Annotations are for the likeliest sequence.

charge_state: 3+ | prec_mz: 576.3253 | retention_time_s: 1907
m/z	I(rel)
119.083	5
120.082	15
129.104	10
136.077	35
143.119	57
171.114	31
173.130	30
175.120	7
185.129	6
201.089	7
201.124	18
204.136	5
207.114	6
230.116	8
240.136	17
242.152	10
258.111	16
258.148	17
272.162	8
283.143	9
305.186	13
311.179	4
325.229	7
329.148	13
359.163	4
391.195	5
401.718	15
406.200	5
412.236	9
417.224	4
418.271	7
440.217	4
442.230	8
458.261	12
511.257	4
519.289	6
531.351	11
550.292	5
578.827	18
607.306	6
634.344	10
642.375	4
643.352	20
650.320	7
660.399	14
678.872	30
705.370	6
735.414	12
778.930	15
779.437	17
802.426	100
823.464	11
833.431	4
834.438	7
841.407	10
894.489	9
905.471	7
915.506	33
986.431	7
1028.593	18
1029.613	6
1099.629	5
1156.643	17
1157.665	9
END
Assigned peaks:
175.120 y1
391.195 y3
519.289 y4
705.370 y5
802.426 y6
401.718 y6^2+
915.506 y7
458.261 y7^2+
1028.593 y8
1099.629 y9
1156.643 y10
578.827 y10^2+
643.352 y11^2+
678.872 y12^2+
735.414 y13^2+
778.930 y14^2+
171.114 b2
258.148 b3
634.344 y11-H2O^2+
240.136 b3-H2O
143.119 a2
173.130 int(LS-CO)
185.129 int(LA)
201.089 int(AE)
201.124 int(LS)
242.152 int(GAI)
258.111 int(AEG)
272.162 int(SLA)
329.148 int(AEGA)
412.236 int(PWK)
779.437 y14^2+ iso1
Candidates, best first:
1) GLSLAEGAILPWKSER - 99%
Elemental formula: C78H127N21O23 | Precursor mass error: +7.3 ppm | Explained intensity: 68% | Protein: UvrABC system protein A (C3Y92_07605, A0A4P6HMB8) | Position in protein: 301-316 | Precursor neutral mass: 1725.954 Da

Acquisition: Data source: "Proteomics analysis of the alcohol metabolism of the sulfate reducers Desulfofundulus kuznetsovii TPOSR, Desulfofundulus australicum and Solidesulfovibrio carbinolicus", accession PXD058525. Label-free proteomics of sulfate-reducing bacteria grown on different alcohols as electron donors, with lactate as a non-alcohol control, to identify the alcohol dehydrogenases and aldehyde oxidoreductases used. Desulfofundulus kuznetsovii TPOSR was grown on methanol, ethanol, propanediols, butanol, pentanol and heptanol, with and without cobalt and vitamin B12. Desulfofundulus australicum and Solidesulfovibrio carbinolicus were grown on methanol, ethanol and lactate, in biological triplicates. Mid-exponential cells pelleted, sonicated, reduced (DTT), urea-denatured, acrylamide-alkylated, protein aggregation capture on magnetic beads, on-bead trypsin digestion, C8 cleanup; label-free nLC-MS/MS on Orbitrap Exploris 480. Experimental condition: material: cells; genotype: wild type; treatment: electron donor: ethanol; dose: 20 mM; medium: sulfate basal medium with cobalt and vitamin B12; time: mid-exponential phase. Digest: trypsin. Peptides were fragmented with HCD and the spectra were recorded on Orbitrap Exploris 480.